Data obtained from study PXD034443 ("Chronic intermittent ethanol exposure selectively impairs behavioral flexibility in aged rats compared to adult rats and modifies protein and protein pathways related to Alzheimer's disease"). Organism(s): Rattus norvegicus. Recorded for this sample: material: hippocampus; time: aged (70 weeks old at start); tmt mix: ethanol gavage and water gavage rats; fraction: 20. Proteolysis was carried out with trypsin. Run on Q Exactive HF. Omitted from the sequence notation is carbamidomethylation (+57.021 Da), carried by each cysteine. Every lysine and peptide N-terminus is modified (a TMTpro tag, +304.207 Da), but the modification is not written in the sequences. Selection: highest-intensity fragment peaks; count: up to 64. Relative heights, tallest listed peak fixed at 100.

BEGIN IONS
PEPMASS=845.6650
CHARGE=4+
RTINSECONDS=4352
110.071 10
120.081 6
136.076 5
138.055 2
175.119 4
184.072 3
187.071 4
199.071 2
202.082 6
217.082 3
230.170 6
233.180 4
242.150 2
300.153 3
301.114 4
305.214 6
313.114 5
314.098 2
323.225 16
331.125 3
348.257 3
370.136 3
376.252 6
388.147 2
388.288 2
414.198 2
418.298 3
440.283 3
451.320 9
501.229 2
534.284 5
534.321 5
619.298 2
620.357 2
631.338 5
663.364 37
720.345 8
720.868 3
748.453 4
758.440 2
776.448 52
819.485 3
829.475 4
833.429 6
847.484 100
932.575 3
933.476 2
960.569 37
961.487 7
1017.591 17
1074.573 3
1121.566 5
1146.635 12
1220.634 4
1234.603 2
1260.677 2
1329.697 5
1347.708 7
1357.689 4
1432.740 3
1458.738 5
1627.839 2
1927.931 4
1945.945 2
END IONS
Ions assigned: y(1) +R = 175.119; y(5) = 619.298; y(6) +T = 720.345; y(7) +I = 833.429; y(8) +Q = 961.487; y(9) +L = 1074.573; y(10) +C = 1234.603; b(3) +DLS = 620.357; b(8) = 1121.566; b(9) +V = 1220.634; b(10) +H = 1357.689; b(11) +T = 1458.738; b(11)-H2O(2+) = 720.868; a(10) = 1329.697; imm(H) = 110.071; tag ion = 305.214
Proposed peptide: DLSLSEGDVHTLGCGTAQCLQITCQVGR (prob. 0.90)
Bonds covered: 12 of 27; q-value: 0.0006; Protein match: Integrin subunit alpha V (Itgav, F1LZX9); Organism: Rattus norvegicus; Neutral mass: 3378.631 Da